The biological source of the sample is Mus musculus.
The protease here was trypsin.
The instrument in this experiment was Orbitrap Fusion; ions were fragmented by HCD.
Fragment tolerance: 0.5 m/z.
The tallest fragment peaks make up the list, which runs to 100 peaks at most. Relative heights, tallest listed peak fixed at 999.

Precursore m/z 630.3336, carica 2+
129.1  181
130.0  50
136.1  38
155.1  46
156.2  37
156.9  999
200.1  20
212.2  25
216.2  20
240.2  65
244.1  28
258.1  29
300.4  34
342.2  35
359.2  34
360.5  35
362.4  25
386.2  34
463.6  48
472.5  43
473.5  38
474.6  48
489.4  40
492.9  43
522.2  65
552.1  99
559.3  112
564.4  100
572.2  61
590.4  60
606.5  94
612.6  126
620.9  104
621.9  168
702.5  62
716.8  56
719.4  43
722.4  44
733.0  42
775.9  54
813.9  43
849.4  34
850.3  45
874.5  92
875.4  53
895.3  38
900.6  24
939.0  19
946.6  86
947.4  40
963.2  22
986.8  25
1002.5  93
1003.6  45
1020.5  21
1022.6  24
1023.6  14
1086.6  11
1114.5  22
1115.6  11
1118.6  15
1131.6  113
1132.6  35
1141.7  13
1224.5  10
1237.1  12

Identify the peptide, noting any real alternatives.
KEQSDISISPR (very strong)

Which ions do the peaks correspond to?
359.2 -> y(3), 472.5 -> y(4), 559.3 -> y(5), 874.5 -> y(8), 1002.5 -> y(9), 1131.6 -> y(10), 258.1 -> b(2), 386.2 -> b(3), 156.9 -> y(1)-18, 1114.5 -> y(10)-17, 240.2 -> b(2)-18, 875.4 -> y(8) isotope, 1003.6 -> y(9) isotope, 1115.6 -> y(10)-17 isotope, 1132.6 -> y(10) isotope

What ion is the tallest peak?
m/z 156.9 represents y(1)-18, namely the last residue (R), charge 1+ after loss of water.

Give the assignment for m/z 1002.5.
m/z 1002.5 = y(9); the last 9 residues (QSDISISPR), charge 1+.